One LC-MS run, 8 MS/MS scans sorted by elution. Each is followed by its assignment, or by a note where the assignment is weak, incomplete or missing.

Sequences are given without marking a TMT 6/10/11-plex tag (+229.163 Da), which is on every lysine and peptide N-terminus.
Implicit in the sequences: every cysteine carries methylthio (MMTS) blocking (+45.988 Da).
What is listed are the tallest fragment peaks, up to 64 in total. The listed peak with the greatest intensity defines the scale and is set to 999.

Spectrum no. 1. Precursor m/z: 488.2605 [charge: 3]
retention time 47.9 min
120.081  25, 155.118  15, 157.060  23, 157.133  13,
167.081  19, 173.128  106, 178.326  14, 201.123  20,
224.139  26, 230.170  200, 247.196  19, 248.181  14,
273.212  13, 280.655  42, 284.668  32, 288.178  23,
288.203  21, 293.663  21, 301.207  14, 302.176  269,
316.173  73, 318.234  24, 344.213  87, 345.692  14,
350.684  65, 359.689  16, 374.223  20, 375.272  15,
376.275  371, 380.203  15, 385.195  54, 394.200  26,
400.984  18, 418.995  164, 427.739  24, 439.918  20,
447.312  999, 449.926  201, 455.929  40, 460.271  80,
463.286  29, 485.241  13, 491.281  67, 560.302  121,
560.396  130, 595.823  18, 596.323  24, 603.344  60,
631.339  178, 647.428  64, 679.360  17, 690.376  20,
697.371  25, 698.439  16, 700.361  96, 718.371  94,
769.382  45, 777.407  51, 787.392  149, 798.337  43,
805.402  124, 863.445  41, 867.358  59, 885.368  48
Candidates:
- NFS[Phospho]ASSIAK (prob. 0.99)
Precursor mass error: -2.6 ppm
Fragment ions:
120.081  25 "F immonium", 155.118  15 "?", 157.060  23 "?", 157.133  13 "?",
167.081  19 "?", 173.128  106 "int SI-CO", 178.326  14 "?", 201.123  20 "int SI",
224.139  26 "?", 230.170  200 "cleaved tag", 247.196  19 "?", 248.181  14 "?",
273.212  13 "?", 280.655  42 "?", 284.668  32 "?", 288.178  23 "?",
288.203  21 "?", 293.663  21 "?", 301.207  14 "?", 302.176  269 "?",
316.173  73 "?", 318.234  24 "?", 344.213  87 "b1", 345.692  14 "?",
350.684  65 "?", 359.689  16 "?", 374.223  20 "?", 375.272  15 "?",
376.275  371 "y1", 380.203  15 "?", 385.195  54 "?", 394.200  26 "?",
400.984  18 "?", 418.995  164 "?", 427.739  24 "?", 439.918  20 "?",
447.312  999 "y2", 449.926  201 "?", 455.929  40 "?", 460.271  80 "?",
463.286  29 "a2", 485.241  13 "?", 491.281  67 "b2", 560.302  121 "b3-H3PO4",
560.396  130 "y3", 595.823  18 "?", 596.323  24 "?", 603.344  60 "?",
631.339  178 "b4-H3PO4", 647.428  64 "y4", 679.360  17 "?", 690.376  20 "?",
697.371  25 "?", 698.439  16 "?", 700.361  96 "?", 718.371  94 "b5-H3PO4",
769.382  45 "?", 777.407  51 "?", 787.392  149 "?", 798.337  43 "b5-H2O",
805.402  124 "b6-H3PO4", 863.445  41 "?", 867.358  59 "?", 885.368  48 "b6-H2O"

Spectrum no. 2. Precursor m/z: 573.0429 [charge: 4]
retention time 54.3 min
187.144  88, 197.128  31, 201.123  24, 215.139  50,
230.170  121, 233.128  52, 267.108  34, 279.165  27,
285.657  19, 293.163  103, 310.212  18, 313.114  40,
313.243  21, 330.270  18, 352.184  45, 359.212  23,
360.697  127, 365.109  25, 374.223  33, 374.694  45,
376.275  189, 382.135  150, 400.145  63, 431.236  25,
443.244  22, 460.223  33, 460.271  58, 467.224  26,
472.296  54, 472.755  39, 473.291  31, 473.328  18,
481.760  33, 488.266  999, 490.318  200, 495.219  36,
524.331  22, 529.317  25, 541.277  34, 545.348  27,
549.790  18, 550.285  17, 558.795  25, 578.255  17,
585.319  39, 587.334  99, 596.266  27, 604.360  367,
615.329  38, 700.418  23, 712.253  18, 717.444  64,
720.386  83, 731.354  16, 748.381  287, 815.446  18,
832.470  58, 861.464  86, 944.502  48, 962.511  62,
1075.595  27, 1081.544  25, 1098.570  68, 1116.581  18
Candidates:
- SGNPYITLS[Phospho]SQDINNK (prob. 0.55)
- SGNPYITLSS[Phospho]QDINNK (prob. 0.40)
Fragment ions under the best match:
187.144  88 "int IT-CO", 197.128  31 "int IT-H2O", 201.123  24 "?", 215.139  50 "int IT",
230.170  121 "cleaved tag", 233.128  52 "?", 267.108  34 "?", 279.165  27 "?",
285.657  19 "?", 293.163  103 "?", 310.212  18 "?", 313.114  40 "?",
313.243  21 "?", 330.270  18 "?", 352.184  45 "?", 359.212  23 "?",
360.697  127 "?", 365.109  25 "?", 374.223  33 "b2", 374.694  45 "?",
376.275  189 "y1", 382.135  150 "int TLS[Phospho]", 400.145  63 "?", 431.236  25 "?",
443.244  22 "?", 460.223  33 "?", 460.271  58 "a3", 467.224  26 "?",
472.296  54 "?", 472.755  39 "?", 473.291  31 "y2-NH3", 473.328  18 "?",
481.760  33 "?", 488.266  999 "b3", 490.318  200 "y2", 495.219  36 "int ITLS[Phospho]",
524.331  22 "?", 529.317  25 "?", 541.277  34 "?", 545.348  27 "?",
549.790  18 "?", 550.285  17 "?", 558.795  25 "y8-H3PO4²⁺", 578.255  17 "?",
585.319  39 "b4", 587.334  99 "y3-NH3", 596.266  27 "?", 604.360  367 "y3",
615.329  38 "?", 700.418  23 "y4-NH3", 712.253  18 "?", 717.444  64 "y4",
720.386  83 "a5", 731.354  16 "b5-NH3", 748.381  287 "b5", 815.446  18 "y5-NH3",
832.470  58 "y5", 861.464  86 "b6", 944.502  48 "b7-H2O", 962.511  62 "b7",
1075.595  27 "b8", 1081.544  25 "?", 1098.570  68 "?", 1116.581  18 "y8-H3PO4"

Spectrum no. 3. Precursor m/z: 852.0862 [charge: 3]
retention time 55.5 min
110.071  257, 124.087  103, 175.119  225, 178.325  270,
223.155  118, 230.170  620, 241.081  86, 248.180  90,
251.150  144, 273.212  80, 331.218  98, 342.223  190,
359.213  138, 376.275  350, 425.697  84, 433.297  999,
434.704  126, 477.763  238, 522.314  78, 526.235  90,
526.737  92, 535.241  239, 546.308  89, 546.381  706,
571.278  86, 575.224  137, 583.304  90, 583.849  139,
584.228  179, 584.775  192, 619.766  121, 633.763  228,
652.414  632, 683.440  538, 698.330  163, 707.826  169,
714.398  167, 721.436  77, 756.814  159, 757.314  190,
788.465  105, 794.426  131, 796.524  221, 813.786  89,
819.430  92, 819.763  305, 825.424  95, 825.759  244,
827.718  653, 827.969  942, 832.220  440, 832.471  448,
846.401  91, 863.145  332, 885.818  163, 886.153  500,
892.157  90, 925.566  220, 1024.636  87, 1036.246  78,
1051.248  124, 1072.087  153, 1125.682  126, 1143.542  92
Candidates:
- ESHDS[Phospho]TSNVYTVELHIGK (prob. 0.70)
- ESHDST[Phospho]SNVYTVELHIGK (prob. 0.25)
- ESHDSTS[Phospho]NVYTVELHIGK (prob. 0.05)
Fragment ions under the best match:
110.071  257 "H immonium", 124.087  103 "?", 175.119  225 "?", 178.325  270 "?",
223.155  118 "?", 230.170  620 "cleaved tag", 241.081  86 "?", 248.180  90 "?",
251.150  144 "?", 273.212  80 "?", 331.218  98 "a1", 342.223  190 "y4²⁺",
359.213  138 "b1", 376.275  350 "y1", 425.697  84 "?", 433.297  999 "y2",
434.704  126 "b6-H3PO4²⁺", 477.763  238 "?", 522.314  78 "?", 526.235  90 "?",
526.737  92 "?", 535.241  239 "b8-H3PO4²⁺", 546.308  89 "?", 546.381  706 "y3",
571.278  86 "?", 575.224  137 "b8-H2O²⁺", 583.304  90 "b3", 583.849  139 "?",
584.228  179 "b8²⁺", 584.775  192 "b9-H3PO4²⁺", 619.766  121 "?", 633.763  228 "b9²⁺",
652.414  632 "?", 683.440  538 "y4", 698.330  163 "b4", 707.826  169 "?",
714.398  167 "?", 721.436  77 "?", 756.814  159 "b11-H2O²⁺", 757.314  190 "b11-H2O²⁺+i",
788.465  105 "?", 794.426  131 "?", 796.524  221 "y5", 813.786  89 "?",
819.430  92 "precursor-H3PO4³⁺", 819.763  305 "?", 825.424  95 "?", 825.759  244 "?",
827.718  653 "?", 827.969  942 "?", 832.220  440 "?", 832.471  448 "?",
846.401  91 "?", 863.145  332 "?", 885.818  163 "?", 886.153  500 "?",
892.157  90 "?", 925.566  220 "y6", 1024.636  87 "y7", 1036.246  78 "?",
1051.248  124 "?", 1072.087  153 "?", 1125.682  126 "y8", 1143.542  92 "?"

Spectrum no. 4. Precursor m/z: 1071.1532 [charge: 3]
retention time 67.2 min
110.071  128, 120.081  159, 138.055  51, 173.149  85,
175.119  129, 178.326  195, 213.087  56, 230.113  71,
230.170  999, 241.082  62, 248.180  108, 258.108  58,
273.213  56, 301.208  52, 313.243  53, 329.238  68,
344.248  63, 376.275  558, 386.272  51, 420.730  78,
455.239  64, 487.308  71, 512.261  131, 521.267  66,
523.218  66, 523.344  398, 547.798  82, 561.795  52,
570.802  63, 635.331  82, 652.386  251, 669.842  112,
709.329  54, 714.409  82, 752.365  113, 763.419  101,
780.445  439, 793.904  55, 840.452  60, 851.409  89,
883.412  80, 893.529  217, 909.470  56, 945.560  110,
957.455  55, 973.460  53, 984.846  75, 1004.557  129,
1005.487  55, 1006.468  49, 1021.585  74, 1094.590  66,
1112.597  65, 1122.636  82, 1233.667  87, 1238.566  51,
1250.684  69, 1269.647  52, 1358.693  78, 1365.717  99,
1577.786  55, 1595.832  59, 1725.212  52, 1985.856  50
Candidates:
- RAGAEGS[Phospho]SNVFS[Phospho]M[Oxidation]FDQTQIQEFK (prob. 0.95)
Precursor mass error: -3.8 ppm
Fragment ions:
110.071  128 "?", 120.081  159 "F immonium", 138.055  51 "?", 173.149  85 "?",
175.119  129 "?", 178.326  195 "?", 213.087  56 "?", 230.113  71 "int QT",
230.170  999 "cleaved tag", 241.082  62 "?", 248.180  108 "?", 258.108  58 "int QE",
273.213  56 "?", 301.208  52 "?", 313.243  53 "?", 329.238  68 "?",
344.248  63 "?", 376.275  558 "y1", 386.272  51 "b1", 420.730  78 "b7-H3PO4²⁺",
455.239  64 "?", 487.308  71 "?", 512.261  131 "?", 521.267  66 "b9-H3PO4²⁺",
523.218  66 "?", 523.344  398 "y2", 547.798  82 "?", 561.795  52 "?",
570.802  63 "b10-H3PO4²⁺", 635.331  82 "?", 652.386  251 "y3", 669.842  112 "?",
709.329  54 "?", 714.409  82 "b5", 752.365  113 "?", 763.419  101 "y4-NH3",
780.445  439 "y4", 793.904  55 "?", 840.452  60 "b7-H3PO4", 851.409  89 "?",
883.412  80 "?", 893.529  217 "y5", 909.470  56 "?", 945.560  110 "?",
957.455  55 "?", 973.460  53 "?", 984.846  75 "?", 1004.557  129 "y6-NH3",
1005.487  55 "?", 1006.468  49 "?", 1021.585  74 "y6", 1094.590  66 "?",
1112.597  65 "?", 1122.636  82 "y7", 1233.667  87 "y8-NH3", 1238.566  51 "b10",
1250.684  69 "y8", 1269.647  52 "?", 1358.693  78 "?", 1365.717  99 "y9",
1577.786  55 "?", 1595.832  59 "y11-CH4SO", 1725.212  52 "?", 1985.856  50 "?"

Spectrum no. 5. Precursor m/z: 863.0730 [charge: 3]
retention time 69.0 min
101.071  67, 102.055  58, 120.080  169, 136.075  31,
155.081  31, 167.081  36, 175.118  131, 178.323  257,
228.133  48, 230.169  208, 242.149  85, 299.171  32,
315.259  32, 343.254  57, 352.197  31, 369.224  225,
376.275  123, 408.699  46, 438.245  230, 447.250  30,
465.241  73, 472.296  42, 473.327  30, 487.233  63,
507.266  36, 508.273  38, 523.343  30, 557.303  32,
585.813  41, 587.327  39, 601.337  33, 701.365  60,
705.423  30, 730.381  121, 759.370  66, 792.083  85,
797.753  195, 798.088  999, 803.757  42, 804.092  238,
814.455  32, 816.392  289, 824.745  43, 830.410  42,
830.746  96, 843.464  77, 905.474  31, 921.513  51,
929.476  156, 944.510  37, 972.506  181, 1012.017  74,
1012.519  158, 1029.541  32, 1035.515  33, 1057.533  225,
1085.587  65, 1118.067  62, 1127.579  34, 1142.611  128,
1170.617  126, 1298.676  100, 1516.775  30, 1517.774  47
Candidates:
- LEEELELGFSAS[Phospho]PPSRS[Phospho]PPR (prob. 0.60)
- LEEELELGFSAS[Phospho]PPS[Phospho]RSPPR (prob. 0.20)
- LEEELELGFS[Phospho]ASPPSRS[Phospho]PPR (prob. 0.10)
Fragment ions under the best match:
101.071  67 "?", 102.055  58 "E immonium", 120.080  169 "F immonium", 136.075  31 "?",
155.081  31 "?", 167.081  36 "?", 175.118  131 "y1", 178.323  257 "?",
228.133  48 "?", 230.169  208 "cleaved tag", 242.149  85 "?", 299.171  32 "?",
315.259  32 "a1", 343.254  57 "b1", 352.197  31 "y3-NH3", 369.224  225 "y3",
376.275  123 "?", 408.699  46 "?", 438.245  230 "y4-H3PO4", 447.250  30 "?",
465.241  73 "?", 472.296  42 "b2", 473.327  30 "?", 487.233  63 "y8²⁺",
507.266  36 "?", 508.273  38 "?", 523.343  30 "?", 557.303  32 "?",
585.813  41 "?", 587.327  39 "?", 601.337  33 "b3", 701.365  60 "?",
705.423  30 "?", 730.381  121 "b4", 759.370  66 "y14-H3PO4²⁺", 792.083  85 "?",
797.753  195 "?", 798.088  999 "?", 803.757  42 "?", 804.092  238 "?",
814.455  32 "?", 816.392  289 "?", 824.745  43 "?", 830.410  42 "precursor-H3PO4³⁺",
830.746  96 "precursor-H3PO4³⁺+i", 843.464  77 "b5", 905.474  31 "?", 921.513  51 "?",
929.476  156 "?", 944.510  37 "a6", 972.506  181 "b6", 1012.017  74 "?",
1012.519  158 "?", 1029.541  32 "?", 1035.515  33 "?", 1057.533  225 "?",
1085.587  65 "b7", 1118.067  62 "?", 1127.579  34 "?", 1142.611  128 "b8",
1170.617  126 "?", 1298.676  100 "?", 1516.775  30 "b12-H3PO4", 1517.774  47 "b12-H3PO4+i"

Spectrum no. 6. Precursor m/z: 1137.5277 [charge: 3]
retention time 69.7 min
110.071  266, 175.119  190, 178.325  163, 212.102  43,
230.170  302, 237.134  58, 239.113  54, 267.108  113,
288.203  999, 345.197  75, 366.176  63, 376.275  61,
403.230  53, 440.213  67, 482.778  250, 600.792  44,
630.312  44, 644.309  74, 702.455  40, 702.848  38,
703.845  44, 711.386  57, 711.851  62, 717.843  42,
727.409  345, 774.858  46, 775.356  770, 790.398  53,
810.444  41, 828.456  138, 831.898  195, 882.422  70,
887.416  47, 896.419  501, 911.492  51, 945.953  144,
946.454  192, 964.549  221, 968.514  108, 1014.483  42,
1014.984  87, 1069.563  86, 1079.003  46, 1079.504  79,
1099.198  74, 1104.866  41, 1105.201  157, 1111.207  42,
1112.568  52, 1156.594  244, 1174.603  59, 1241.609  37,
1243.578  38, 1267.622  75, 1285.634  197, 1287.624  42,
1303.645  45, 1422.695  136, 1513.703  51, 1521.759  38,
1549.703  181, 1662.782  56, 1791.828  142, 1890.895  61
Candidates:
- DKFDSCSFDLEVHESTGT[Phospho]TPNIDIR (prob. 0.50)
- DKFDSCSFDLEVHESTGTT[Phospho]PNIDIR (prob. 0.50)
Fragment ions under the best match:
110.071  266 "H immonium", 175.119  190 "y1", 178.325  163 "?", 212.102  43 "int PN",
230.170  302 "cleaved tag", 237.134  58 "int VH", 239.113  54 "int HE-CO", 267.108  113 "int HE",
288.203  999 "y2", 345.197  75 "b1", 366.176  63 "int EVH", 376.275  61 "?",
403.230  53 "y3", 440.213  67 "int PNID", 482.778  250 "b4²⁺", 600.792  44 "b6²⁺",
630.312  44 "?", 644.309  74 "b7²⁺", 702.455  40 "b2", 702.848  38 "?",
703.845  44 "?", 711.386  57 "?", 711.851  62 "y13-H3PO4²⁺", 717.843  42 "b8²⁺",
727.409  345 "y6", 774.858  46 "?", 775.356  770 "b9²⁺", 790.398  53 "?",
810.444  41 "y7-H2O", 828.456  138 "y7", 831.898  195 "b10²⁺", 882.422  70 "?",
887.416  47 "b11-H2O²⁺", 896.419  501 "b11²⁺", 911.492  51 "y8-H3PO4", 945.953  144 "b12²⁺",
946.454  192 "b12²⁺+i", 964.549  221 "b4", 968.514  108 "y9-H3PO4", 1014.483  42 "b13²⁺",
1014.984  87 "b13²⁺+i", 1069.563  86 "y10-H3PO4", 1079.003  46 "b14²⁺", 1079.504  79 "b14²⁺+i",
1099.198  74 "?", 1104.866  41 "precursor-H3PO4³⁺", 1105.201  157 "?", 1111.207  42 "?",
1112.568  52 "?", 1156.594  244 "y11-H3PO4", 1174.603  59 "?", 1241.609  37 "?",
1243.578  38 "?", 1267.622  75 "?", 1285.634  197 "y12-H3PO4", 1287.624  42 "?",
1303.645  45 "?", 1422.695  136 "y13-H3PO4", 1513.703  51 "?", 1521.759  38 "y14-H3PO4",
1549.703  181 "b9", 1662.782  56 "b10", 1791.828  142 "b11", 1890.895  61 "b12"

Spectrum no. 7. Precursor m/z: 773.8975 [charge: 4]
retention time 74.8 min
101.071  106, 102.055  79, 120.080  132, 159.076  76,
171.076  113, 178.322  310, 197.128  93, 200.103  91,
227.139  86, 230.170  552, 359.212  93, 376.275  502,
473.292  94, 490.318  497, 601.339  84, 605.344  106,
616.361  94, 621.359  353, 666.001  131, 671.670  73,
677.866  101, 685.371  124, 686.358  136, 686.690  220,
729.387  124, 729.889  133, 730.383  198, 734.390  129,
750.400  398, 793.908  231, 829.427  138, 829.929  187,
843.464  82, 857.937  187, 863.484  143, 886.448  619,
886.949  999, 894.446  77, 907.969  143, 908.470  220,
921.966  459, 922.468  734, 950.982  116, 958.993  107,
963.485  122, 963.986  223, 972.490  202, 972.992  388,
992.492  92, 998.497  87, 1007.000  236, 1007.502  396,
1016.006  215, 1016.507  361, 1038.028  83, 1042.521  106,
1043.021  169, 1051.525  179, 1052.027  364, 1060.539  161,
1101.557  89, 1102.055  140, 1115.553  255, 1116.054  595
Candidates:
- ELEEISERLEEAGGATSAQIEMNK (prob. 0.99)
Precursor mass error: -4.5 ppm
Fragment ions:
101.071  106 "Q immonium", 102.055  79 "E immonium", 120.080  132 "?", 159.076  76 "int SA",
171.076  113 "?", 178.322  310 "?", 197.128  93 "?", 200.103  91 "int AQ",
227.139  86 "?", 230.170  552 "cleaved tag", 359.212  93 "b1", 376.275  502 "y1",
473.292  94 "y2-NH3", 490.318  497 "y2", 601.339  84 "b3", 605.344  106 "?",
616.361  94 "?", 621.359  353 "y3", 666.001  131 "?", 671.670  73 "?",
677.866  101 "?", 685.371  124 "?", 686.358  136 "?", 686.690  220 "?",
729.387  124 "b10²⁺", 729.889  133 "b10²⁺+i", 730.383  198 "b4", 734.390  129 "?",
750.400  398 "y4", 793.908  231 "b11²⁺", 829.427  138 "b12²⁺", 829.929  187 "b12²⁺+i",
843.464  82 "b5", 857.937  187 "b13²⁺", 863.484  143 "y5", 886.448  619 "b14²⁺",
886.949  999 "b14²⁺+i", 894.446  77 "?", 907.969  143 "?", 908.470  220 "?",
921.966  459 "b15²⁺", 922.468  734 "b15²⁺+i", 950.982  116 "?", 958.993  107 "?",
963.485  122 "b16-H2O²⁺", 963.986  223 "b16-H2O²⁺+i", 972.490  202 "b16²⁺", 972.992  388 "b16²⁺+i",
992.492  92 "?", 998.497  87 "?", 1007.000  236 "b17-H2O²⁺", 1007.502  396 "b17-NH3²⁺",
1016.006  215 "b17²⁺", 1016.507  361 "b17²⁺+i", 1038.028  83 "?", 1042.521  106 "b18-H2O²⁺",
1043.021  169 "b18-NH3²⁺", 1051.525  179 "b18²⁺", 1052.027  364 "b18²⁺+i", 1060.539  161 "?",
1101.557  89 "?", 1102.055  140 "?", 1115.553  255 "b19²⁺", 1116.054  595 "b19²⁺+i"

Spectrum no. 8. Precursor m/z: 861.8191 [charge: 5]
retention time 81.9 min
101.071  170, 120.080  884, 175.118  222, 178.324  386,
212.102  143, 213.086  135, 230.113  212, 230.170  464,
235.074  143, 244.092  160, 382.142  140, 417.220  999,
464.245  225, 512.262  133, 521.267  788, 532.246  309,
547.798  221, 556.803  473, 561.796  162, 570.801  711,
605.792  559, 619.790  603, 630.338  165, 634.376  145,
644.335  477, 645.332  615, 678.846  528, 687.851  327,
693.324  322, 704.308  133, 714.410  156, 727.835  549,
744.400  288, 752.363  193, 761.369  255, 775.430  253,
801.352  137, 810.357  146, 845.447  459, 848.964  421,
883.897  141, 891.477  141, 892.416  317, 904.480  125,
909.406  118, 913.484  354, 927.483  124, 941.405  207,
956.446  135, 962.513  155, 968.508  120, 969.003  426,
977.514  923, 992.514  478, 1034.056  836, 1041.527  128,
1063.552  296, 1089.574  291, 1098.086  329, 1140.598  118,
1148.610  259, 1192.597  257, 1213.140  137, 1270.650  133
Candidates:
- RAGAEGSS[Phospho]NVFSM[Oxidation]FDQTQIQEFKEAFTVIDQNR (prob. 0.50)
- RAGAEGS[Phospho]SNVFSM[Oxidation]FDQTQIQEFKEAFTVIDQNR (prob. 0.50)
Fragment ions under the best match:
101.071  170 "Q immonium", 120.080  884 "F immonium", 175.118  222 "y1", 178.324  386 "?",
212.102  143 "int QT-H2O", 213.086  135 "?", 230.113  212 "int QT", 230.170  464 "cleaved tag",
235.074  143 "int SM[Oxidation]", 244.092  160 "int DQ", 382.142  140 "int FSM[Oxidation]", 417.220  999 "y3",
464.245  225 "b8-H3PO4²⁺", 512.262  133 "?", 521.267  788 "b9-H3PO4²⁺", 532.246  309 "y4",
547.798  221 "?", 556.803  473 "?", 561.796  162 "?", 570.801  711 "b10-H3PO4²⁺",
605.792  559 "?", 619.790  603 "b10²⁺", 630.338  165 "?", 634.376  145 "int EFK",
644.335  477 "b11-H3PO4²⁺", 645.332  615 "y5", 678.846  528 "?", 687.851  327 "b12-H3PO4²⁺",
693.324  322 "b11²⁺", 704.308  133 "?", 714.410  156 "b5", 727.835  549 "b12-H2O²⁺",
744.400  288 "y6", 752.363  193 "?", 761.369  255 "b13-H3PO4²⁺", 775.430  253 "y11²⁺",
801.352  137 "b13-H2O²⁺", 810.357  146 "b13²⁺", 845.447  459 "y7", 848.964  421 "y12²⁺",
883.897  141 "b14²⁺", 891.477  141 "?", 892.416  317 "b15-H3PO4²⁺", 904.480  125 "y13-H2O²⁺",
909.406  118 "?", 913.484  354 "y13²⁺", 927.483  124 "b8-H3PO4", 941.405  207 "b15²⁺",
956.446  135 "b16-H3PO4²⁺", 962.513  155 "?", 968.508  120 "y14-H2O²⁺", 969.003  426 "y14-NH3²⁺",
977.514  923 "y14²⁺", 992.514  478 "y8", 1034.056  836 "y15²⁺", 1041.527  128 "b9-H3PO4",
1063.552  296 "y9", 1089.574  291 "y16-NH3²⁺", 1098.086  329 "y16²⁺", 1140.598  118 "b10-H3PO4",
1148.610  259 "y17²⁺", 1192.597  257 "y10", 1213.140  137 "?", 1270.650  133 "?"

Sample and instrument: Source organism: Mus musculus. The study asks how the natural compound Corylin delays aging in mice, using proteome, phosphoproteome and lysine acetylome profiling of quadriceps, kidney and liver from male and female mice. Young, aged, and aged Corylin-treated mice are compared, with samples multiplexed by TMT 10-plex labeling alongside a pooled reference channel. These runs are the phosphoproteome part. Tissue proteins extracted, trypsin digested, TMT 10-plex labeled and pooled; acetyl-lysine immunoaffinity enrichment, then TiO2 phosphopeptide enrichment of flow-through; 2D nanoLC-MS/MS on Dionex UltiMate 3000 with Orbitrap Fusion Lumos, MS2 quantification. Sample details: strain: C57BL/6J; material: quadriceps muscle; extract: TiO2 phosphopeptide enrichment (acetyl-lysine flow-through); sex: female; mixed groups: young, aged, aged + Corylin, pooled reference. Digestion was done with trypsin. Instrument of acquisition: Orbitrap Fusion Lumos.